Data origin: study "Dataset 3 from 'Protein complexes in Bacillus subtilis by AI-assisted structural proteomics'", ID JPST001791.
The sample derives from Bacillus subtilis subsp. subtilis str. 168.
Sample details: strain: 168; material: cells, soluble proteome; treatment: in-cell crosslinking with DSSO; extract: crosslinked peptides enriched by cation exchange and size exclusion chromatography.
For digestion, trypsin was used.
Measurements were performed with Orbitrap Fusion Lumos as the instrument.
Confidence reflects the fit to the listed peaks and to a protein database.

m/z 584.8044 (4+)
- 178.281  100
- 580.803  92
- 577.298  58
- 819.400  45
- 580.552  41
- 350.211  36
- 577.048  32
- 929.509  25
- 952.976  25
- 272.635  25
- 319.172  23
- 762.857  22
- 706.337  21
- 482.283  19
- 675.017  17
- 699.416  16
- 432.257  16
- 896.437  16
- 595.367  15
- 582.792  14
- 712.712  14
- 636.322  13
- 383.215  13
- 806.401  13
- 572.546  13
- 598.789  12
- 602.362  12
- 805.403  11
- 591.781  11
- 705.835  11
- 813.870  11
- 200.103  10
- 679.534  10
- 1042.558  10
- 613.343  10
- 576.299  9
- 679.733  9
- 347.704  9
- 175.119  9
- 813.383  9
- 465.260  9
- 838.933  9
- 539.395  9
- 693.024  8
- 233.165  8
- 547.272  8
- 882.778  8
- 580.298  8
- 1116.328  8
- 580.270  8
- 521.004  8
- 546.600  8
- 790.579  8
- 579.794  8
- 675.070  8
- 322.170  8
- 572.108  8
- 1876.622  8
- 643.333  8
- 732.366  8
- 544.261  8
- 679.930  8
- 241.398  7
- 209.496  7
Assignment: IFITHM[Oxidation]HGDHVYGLPGLLGSR
Certainty: 90%
Lower-ranked matches: none
Monoisotopic mass: 2335.1896 Da
Matched intensity: 35%
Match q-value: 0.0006
Protein match: Ribonuclease Z (rnz, P54548)
Position in protein: 59-79
Observed mass: 2335.188 Da
Peak assignments: y(1) = 175.119 | a(2) = 233.165 | y(3) = 319.172 | y(7)^2 = 350.211 | y(4) = 432.257 | b(14)^3 = 546.600 | prec-18^4 = 580.298 | prec-17^4 = 580.552 | prec-17^4 13C = 580.803 | y(6) = 602.362 | y(7) = 699.416 | b(13)^2 = 762.857 | b(14)^2 = 819.400 | b(7) = 896.437 | b(17)^2 = 952.976